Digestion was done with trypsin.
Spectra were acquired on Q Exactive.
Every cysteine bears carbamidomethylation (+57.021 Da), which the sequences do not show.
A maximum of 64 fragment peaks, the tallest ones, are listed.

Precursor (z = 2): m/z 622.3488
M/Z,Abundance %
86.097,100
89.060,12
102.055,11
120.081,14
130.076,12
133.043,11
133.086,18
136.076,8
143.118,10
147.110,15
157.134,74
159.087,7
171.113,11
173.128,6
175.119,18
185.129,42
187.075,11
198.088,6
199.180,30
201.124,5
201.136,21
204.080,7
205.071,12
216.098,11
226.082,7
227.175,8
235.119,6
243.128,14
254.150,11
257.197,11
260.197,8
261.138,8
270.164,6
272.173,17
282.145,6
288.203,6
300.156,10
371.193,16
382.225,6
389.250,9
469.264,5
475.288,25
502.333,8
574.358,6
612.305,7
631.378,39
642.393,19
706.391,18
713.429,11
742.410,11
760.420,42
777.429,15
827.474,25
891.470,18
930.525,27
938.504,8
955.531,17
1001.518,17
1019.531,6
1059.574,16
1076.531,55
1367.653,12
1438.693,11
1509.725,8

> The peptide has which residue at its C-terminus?
Lysine, K.

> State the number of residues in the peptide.
Length: 12 residues.

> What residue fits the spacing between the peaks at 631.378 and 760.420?
The gap equals 129.042 and corresponds to glutamate (E), which has a residue mass of 129.043.

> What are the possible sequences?
ALEGIEGVSQIK [0.99]

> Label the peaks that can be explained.
86.097 [immonium L/I]; 102.055 [immonium E]; 157.134 [a2+]; 185.129 [b2+]; 260.197 [y2+]; 282.145 [int(LEG-H2O)]; 300.156 [int(LEG)]; 371.193 [b4+]; 475.288 [y4+]; 574.358 [y5+]; 631.378 [y6+]; 742.410 [y7-H2O+]; 760.420 [y7+]; 930.525 [y9+]; 1059.574 [y10+]

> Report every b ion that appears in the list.
b2 and b4.

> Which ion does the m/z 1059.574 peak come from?
Assignment for m/z 1059.574: y10+, i.e. the last 10 residues (EGIEGVSQIK), charge 1+.